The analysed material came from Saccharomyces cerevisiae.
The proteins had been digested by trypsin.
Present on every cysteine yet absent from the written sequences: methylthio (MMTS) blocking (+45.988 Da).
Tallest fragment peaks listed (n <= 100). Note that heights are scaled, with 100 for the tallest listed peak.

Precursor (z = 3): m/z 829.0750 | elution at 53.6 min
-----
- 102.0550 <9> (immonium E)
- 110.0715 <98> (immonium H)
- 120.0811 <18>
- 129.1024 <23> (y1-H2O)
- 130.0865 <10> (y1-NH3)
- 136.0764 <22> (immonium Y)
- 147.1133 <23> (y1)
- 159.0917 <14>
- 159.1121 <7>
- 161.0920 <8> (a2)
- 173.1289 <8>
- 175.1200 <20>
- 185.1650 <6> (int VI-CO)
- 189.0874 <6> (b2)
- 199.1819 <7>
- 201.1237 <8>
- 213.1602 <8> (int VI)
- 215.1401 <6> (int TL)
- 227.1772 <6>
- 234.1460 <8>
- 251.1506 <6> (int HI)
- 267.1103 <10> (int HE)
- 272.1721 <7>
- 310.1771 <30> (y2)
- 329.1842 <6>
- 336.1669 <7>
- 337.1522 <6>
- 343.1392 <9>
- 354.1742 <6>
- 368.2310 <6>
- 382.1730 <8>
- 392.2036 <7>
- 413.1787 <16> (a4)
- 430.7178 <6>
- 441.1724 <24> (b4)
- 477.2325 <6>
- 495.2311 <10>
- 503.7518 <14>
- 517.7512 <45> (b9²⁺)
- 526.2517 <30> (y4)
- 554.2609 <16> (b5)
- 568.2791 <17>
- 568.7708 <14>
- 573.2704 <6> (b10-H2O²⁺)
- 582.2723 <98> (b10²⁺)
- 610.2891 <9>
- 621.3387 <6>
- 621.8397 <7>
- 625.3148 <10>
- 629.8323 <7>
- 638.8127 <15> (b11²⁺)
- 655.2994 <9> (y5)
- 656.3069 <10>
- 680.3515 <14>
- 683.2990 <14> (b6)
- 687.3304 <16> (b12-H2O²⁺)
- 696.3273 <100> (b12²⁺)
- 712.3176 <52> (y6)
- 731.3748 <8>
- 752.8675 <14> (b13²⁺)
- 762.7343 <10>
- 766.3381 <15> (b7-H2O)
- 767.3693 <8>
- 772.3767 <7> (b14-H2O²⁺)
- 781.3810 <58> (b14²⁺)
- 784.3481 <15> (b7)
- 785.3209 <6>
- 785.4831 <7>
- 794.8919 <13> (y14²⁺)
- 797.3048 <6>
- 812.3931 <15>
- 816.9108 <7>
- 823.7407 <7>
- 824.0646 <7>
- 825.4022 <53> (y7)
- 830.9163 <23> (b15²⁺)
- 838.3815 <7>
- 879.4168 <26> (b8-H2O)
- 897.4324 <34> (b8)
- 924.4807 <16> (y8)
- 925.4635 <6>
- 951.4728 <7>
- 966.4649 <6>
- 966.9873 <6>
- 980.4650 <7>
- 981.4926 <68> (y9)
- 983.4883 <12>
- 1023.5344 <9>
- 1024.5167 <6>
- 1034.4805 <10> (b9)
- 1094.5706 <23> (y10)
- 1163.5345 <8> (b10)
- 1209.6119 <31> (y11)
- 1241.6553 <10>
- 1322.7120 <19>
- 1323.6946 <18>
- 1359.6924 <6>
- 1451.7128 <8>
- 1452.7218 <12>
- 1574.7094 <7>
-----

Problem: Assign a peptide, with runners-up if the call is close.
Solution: TSDHIETLHEIDLGVIGESEYK
Probability: 99%

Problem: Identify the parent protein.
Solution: Ferrochelatase, mitochondrial (HEM15, P16622), residues 309 to 330.

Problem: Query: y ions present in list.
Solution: y1, y2, y4, y5, y6, y7, y8, y9, y10, y11 and y14.